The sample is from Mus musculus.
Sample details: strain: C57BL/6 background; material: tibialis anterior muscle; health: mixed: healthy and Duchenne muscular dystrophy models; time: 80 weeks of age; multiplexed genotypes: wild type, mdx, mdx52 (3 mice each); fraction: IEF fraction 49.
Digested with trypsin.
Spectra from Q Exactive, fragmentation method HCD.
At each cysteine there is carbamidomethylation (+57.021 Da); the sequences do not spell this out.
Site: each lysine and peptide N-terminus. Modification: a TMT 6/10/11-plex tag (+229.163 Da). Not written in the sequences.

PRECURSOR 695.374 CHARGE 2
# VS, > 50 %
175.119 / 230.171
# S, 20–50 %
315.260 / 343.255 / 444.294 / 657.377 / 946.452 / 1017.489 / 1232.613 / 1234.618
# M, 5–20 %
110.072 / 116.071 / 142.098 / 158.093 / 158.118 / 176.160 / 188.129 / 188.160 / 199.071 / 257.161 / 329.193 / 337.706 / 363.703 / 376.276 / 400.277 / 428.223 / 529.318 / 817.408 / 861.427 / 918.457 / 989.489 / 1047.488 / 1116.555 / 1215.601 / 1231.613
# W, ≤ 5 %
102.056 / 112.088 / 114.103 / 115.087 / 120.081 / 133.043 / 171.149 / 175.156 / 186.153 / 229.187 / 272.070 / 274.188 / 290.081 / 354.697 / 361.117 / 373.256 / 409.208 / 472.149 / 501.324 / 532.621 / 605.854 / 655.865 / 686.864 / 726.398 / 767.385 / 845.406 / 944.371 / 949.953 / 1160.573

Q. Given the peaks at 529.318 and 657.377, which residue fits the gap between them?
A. Difference 128.059, in line with glutamine (Q) (residue mass 128.059).

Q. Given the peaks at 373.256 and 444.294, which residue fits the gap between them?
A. The step is 71.038; alanine (A) has residue mass 71.037 and matches it.

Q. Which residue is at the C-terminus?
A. The residue is arginine (R).

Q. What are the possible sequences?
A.
* LGEQCEAVVR - 0.99

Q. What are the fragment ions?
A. 102.056 (immonium E), 112.088 (immonium R-17), 133.043 (immonium C(cam)), 158.093 (y1-17), 175.119 (y1), 230.171 (cleaved tag), 257.161 (y2-17), 272.070 (internal CE-18), 274.188 (y2), 290.081 (internal CE), 315.260 (a1), 343.255 (b1), 361.117 (internal CEA), 373.256 (y3), 400.277 (b2), 444.294 (y4), 501.324 (a3), 529.318 (b3), 657.377 (b4), 686.864 (precursor-17^2+), 817.408 (b5), 861.427 (y7), 918.457 (a6), 946.452 (b6), 989.489 (a7), 1017.489 (b7), 1047.488 (y9), 1116.555 (b8)

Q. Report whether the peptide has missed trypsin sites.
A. Missed cleavages: none.

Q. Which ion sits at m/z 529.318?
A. m/z 529.318: b3, the first 3 residues (LGE), charge 1+.

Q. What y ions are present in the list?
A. y1, y2, y3, y4, y7 and y9.